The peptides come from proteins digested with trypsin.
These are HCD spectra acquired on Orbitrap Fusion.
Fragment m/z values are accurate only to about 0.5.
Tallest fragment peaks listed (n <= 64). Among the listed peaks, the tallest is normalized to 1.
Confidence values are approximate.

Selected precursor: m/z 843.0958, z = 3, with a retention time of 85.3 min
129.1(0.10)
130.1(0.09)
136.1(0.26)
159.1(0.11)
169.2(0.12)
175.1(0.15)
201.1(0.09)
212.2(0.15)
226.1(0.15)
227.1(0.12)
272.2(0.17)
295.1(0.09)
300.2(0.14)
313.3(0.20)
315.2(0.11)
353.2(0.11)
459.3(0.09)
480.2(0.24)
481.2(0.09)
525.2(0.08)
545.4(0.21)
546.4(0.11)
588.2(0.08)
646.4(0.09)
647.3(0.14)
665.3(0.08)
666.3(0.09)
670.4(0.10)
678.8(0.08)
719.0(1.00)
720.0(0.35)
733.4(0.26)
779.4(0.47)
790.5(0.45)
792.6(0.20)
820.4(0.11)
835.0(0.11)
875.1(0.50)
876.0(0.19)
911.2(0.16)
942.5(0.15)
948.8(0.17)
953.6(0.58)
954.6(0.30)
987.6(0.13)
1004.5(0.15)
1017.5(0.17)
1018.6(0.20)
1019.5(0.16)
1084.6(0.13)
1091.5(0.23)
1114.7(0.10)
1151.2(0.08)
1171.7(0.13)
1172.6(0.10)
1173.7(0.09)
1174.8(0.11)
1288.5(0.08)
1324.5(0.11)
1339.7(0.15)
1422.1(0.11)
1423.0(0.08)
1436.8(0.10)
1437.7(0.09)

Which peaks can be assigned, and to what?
{"imm(Y)": 136.1, "imm(W)": 159.1, "y1": 175.1, "a2": 272.2, "b2": 300.2, "y5": 545.4, "y6": 646.4, "b13²⁺": 678.8, "y14²⁺": 719.0, "y7": 733.4, "b7": 779.4, "y8": 790.5, "y17²⁺": 875.1, "y9": 953.6, "y9 isotope": 954.6, "b9": 1004.5, "y10": 1084.6, "b10": 1091.5, "y22²⁺": 1114.7, "y13": 1339.7, "y14": 1436.8, "y14 isotope": 1437.7}

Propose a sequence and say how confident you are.
WLPEGPVPQSPPASMYGSTGSLIR
Assignment confidence: 0.99
Next best: none